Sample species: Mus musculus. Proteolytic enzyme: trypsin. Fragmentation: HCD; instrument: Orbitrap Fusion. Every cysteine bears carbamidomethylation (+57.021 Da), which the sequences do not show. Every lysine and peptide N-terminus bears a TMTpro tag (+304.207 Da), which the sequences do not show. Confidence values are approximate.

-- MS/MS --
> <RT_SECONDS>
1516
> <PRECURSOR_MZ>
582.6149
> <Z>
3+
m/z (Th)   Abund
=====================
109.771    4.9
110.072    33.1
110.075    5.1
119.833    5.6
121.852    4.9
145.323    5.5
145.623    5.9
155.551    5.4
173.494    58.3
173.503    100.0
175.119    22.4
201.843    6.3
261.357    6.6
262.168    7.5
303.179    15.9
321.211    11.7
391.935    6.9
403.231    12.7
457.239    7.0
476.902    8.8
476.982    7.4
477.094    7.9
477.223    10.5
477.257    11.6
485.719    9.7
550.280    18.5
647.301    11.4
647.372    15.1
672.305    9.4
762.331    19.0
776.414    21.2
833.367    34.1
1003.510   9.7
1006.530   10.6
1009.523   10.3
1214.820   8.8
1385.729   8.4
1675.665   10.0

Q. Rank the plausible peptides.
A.
* NIDEHAN(+0.98)EDVER (prob. 99%)

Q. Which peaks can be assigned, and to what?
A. 175.119 y(1), 403.231 y(3), 647.301 y(5), 762.331 y(6), 833.367 y(7), 485.719 y(8)++, 647.372 b(3), 776.414 b(4), 457.239 b(5)++, 672.305 b(9)++, 110.072 imm. H

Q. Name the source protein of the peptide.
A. Ras-related protein Rab-10 (Rab10, P61027), residues 106 to 117.

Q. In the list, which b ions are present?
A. b3, b4, b5 and b9.